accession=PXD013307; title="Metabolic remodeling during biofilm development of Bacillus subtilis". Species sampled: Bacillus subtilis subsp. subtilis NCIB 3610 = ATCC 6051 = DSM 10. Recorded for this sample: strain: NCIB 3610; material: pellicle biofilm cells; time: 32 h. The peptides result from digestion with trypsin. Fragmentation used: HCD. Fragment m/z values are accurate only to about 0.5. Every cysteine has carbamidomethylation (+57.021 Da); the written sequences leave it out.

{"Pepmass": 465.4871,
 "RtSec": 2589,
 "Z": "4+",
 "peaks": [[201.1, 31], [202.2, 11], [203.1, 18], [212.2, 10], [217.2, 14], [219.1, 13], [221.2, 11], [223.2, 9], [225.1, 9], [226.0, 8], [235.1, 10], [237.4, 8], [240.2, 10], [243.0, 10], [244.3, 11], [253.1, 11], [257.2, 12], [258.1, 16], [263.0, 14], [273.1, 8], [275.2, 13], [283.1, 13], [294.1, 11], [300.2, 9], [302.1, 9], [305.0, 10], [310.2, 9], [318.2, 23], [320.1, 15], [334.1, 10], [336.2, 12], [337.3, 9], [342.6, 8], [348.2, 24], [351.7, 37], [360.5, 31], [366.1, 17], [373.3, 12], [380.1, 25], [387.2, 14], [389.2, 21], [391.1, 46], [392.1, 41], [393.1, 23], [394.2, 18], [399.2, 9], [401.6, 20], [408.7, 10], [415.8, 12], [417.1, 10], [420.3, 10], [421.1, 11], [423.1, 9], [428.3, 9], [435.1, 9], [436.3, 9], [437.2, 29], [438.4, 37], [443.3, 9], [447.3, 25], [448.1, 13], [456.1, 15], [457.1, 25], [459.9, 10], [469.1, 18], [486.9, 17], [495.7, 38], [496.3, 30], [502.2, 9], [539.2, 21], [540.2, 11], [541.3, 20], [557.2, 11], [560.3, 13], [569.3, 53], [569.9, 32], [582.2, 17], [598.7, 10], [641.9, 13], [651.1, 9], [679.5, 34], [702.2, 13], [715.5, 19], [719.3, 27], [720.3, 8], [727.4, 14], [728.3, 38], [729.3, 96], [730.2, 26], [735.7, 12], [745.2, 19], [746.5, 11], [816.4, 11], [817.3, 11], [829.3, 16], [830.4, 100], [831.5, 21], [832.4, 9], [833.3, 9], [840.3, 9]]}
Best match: SVMALGYFDGVHLGHQK
Certainty: almost certain
PTMs: none; Mass error: -0.2 ppm; Matched intensity: 16%; Bonds covered: 8 of 16; Protein: Bifunctional riboflavin kinase/FMN adenylyltransferase (ribC, P54575); Measured neutral mass: 1857.919 Da
Peaks accounted for: 569.3 -> y10^2, 495.7 -> y9^2, 438.4 -> y8^2, 679.5 -> y12^2, 360.5 -> y6^2, 719.3 -> y6, 318.2 -> b3, 389.2 -> b4, 275.2 -> y2, 502.2 -> b5, 720.3 -> y6 iso1